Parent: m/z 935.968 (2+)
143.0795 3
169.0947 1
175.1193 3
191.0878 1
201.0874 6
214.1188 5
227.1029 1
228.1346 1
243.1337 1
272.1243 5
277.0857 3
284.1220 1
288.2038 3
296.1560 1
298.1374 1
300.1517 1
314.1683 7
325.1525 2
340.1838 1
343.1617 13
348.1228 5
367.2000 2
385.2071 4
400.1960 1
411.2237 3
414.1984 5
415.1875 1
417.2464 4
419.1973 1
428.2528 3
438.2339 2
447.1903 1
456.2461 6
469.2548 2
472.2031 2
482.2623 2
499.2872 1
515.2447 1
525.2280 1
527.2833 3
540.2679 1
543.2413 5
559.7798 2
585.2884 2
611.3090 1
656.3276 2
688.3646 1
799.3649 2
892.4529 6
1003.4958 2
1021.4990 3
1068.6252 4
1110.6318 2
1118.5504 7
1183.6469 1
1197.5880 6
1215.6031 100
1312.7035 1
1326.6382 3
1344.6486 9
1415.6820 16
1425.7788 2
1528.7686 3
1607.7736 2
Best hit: AAAEIAEPPEGFGVDELR
Chance of being right: 0.90
Next best: n/a
Mods: none
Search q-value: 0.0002
Organism: Streptomyces rimosus
Neutral mass: 1869.921 Da
Order not shown by the fragments: G11-F12, G13-D15
Peak labels:
143.0795 3 b2
169.0947 1 ?
175.1193 3 y1
191.0878 1 ?
201.0874 6 int AE
214.1188 5 b3
227.1029 1 int EP
228.1346 1 ?
243.1337 1 int EI
272.1243 5 int AAE
277.0857 3 ?
284.1220 1 int PEG
288.2038 3 y2
296.1560 1 ?
298.1374 1 ?
300.1517 1 ?
314.1683 7 ?
325.1525 2 b4-H2O
340.1838 1 ?
343.1617 13 b4
348.1228 5 ?
367.2000 2 ?
385.2071 4 int AAEI
400.1960 1 ?
411.2237 3 int IAEP
414.1984 5 ?
415.1875 1 ?
417.2464 4 y3
419.1973 1 ?
428.2528 3 a5
438.2339 2 b5-H2O
447.1903 1 ?
456.2461 6 b5
469.2548 2 ?
472.2031 2 ?
482.2623 2 ?
499.2872 1 a6
515.2447 1 y4-NH3
525.2280 1 ?
527.2833 3 b6
540.2679 1 ?
543.2413 5 ?
559.7798 2 y10++
585.2884 2 ?
611.3090 1 ?
656.3276 2 b7
688.3646 1 y6
799.3649 2 ?
892.4529 6 y8
1003.4958 2 y9-H2O
1021.4990 3 y9
1068.6252 4 ?
1110.6318 2 ?
1118.5504 7 y10
1183.6469 1 ?
1197.5880 6 y11-H2O
1215.6031 100 y11
1312.7035 1 ?
1326.6382 3 y12-H2O
1344.6486 9 y12
1415.6820 16 y13
1425.7788 2 ?
1528.7686 3 y14
1607.7736 2 ?

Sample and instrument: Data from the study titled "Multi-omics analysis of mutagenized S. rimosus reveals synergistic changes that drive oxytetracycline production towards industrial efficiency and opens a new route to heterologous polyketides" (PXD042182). The sample was obtained from Streptomyces rimosus subsp. rimosus. Experimental condition: material: cells. The peptides result from digestion with trypsin. Recorded on Q Exactive HF. Processing: isotope clusters collapsed and converted to charge 1; other peaks left as measured.